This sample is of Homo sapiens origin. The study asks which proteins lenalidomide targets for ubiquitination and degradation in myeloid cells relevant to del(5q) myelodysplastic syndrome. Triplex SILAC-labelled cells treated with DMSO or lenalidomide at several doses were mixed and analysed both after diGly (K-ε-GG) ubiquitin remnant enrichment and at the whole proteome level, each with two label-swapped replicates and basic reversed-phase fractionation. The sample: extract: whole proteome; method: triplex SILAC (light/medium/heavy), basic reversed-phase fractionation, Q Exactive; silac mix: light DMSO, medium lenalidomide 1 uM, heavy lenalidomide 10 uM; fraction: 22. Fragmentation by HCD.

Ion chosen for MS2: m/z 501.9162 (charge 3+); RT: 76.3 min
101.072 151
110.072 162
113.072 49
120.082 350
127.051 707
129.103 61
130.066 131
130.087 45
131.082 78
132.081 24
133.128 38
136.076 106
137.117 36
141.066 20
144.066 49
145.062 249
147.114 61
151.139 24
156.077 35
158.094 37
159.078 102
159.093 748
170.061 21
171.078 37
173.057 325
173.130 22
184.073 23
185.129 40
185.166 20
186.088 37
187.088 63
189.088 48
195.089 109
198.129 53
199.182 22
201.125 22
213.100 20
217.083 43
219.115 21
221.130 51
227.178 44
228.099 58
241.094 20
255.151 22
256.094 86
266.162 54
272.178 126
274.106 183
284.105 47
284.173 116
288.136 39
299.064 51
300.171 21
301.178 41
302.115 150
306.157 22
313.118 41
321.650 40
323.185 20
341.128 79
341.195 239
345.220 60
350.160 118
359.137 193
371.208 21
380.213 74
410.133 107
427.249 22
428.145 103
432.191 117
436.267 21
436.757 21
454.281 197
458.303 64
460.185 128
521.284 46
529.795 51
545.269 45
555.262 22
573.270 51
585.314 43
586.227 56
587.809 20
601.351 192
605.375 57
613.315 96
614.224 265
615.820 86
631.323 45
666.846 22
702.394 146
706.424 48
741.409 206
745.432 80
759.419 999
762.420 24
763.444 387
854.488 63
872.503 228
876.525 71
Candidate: GDTGDWIGTFLGHK
Conf.: 99%
Modifications: none
Formula: C68H98N18O21
Calculated monoisotopic mass: 1502.7154 Da
Mass error: +7.6 ppm
Explained intensity: 63%
Cleavages seen: 11 of 13
From protein: Serine-threonine kinase receptor-associated protein (STRAP, Q9Y3F4)
Location: 46-59
Taxon: Homo sapiens
Order not fixed by the main ion series: G1-D2, G4-D5
Labelled peaks: 110.072 [imm. H]; 120.082 [imm. F]; 129.103 [y1-H2O+]; 130.087 [y1-NH3+]; 131.082 [internal TG-CO]; 141.066 [internal TG-H2O]; 145.062 [a2+]; 147.114 [y1+]; 159.078 [internal TG]; 159.093 [imm. W]; 173.057 [b2+]; 189.088 [internal DT-CO]; 195.089 [internal GH]; 217.083 [internal DT]; 256.094 [b3-H2O+]; 266.162 [y2-H2O+]; 272.178 [internal WI-CO]; 274.106 [b3+]; 284.173 [y2+]; 300.171 [internal WI]; 301.178 [y5++]; 302.115 [internal DW]; 313.118 [b4-H2O+]; 323.185 [y3-H2O+]; 341.195 [y3+]; 359.137 [internal GDW]; 371.208 [y7-H2O++]; 380.213 [y7++]; 428.145 [b5-H2O+]; 436.267 [y4-H2O+]; 436.757 [y8++]; 454.281 [y4+]; 460.185 [internal TGDW]; 521.284 [y9-NH3++]; 529.795 [y9++]; 601.351 [y5+]; 614.224 [b6-H2O+]; 615.820 [y11++]; 702.394 [y6+]; 741.409 [y7-H2O+]; 759.419 [y7+]; 854.488 [y8-H2O+]; 872.503 [y8+]